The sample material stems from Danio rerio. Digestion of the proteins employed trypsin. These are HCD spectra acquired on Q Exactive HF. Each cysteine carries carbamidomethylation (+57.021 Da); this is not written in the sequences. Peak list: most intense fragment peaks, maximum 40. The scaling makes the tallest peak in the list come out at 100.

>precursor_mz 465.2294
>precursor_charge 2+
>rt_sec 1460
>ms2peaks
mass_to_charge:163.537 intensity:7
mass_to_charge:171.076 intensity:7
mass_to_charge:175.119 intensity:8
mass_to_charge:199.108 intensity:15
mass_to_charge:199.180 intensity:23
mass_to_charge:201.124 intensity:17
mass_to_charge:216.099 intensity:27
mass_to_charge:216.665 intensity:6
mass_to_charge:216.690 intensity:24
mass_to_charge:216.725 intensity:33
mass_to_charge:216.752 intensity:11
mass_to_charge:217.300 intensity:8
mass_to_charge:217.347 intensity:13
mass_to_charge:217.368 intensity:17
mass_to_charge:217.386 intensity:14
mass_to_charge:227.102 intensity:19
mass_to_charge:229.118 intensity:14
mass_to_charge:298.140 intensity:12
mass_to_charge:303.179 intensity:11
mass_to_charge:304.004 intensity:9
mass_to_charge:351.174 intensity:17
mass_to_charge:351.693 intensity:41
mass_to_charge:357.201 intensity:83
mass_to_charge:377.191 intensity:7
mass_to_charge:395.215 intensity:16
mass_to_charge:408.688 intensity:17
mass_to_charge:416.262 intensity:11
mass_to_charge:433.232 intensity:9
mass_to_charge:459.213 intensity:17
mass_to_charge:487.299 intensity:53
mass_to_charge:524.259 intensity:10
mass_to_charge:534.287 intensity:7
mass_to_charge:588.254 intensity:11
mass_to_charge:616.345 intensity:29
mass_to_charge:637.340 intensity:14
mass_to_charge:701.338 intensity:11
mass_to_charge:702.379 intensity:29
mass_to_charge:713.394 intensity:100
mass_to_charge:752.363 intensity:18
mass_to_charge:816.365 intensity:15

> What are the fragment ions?
mz,ion
175.119,y1
459.213,y3
588.254,y4
701.338,y5
351.174,y5²⁺
816.365,y6
408.688,y6²⁺
229.118,b2
395.215,y3-CH4SO
524.259,y4-CH4SO
637.340,y5-CH4SO
752.363,y6-CH4SO
201.124,a2
433.232,prec-CH4SO²⁺

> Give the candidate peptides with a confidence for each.
#1 IDLEHM[Oxidation]R, almost certain
Probably mixed in: TNPEAIAGR (2+), giving b2 216.099, y3 303.179, y4 416.262, y5 487.299, y6 616.345, y7 713.394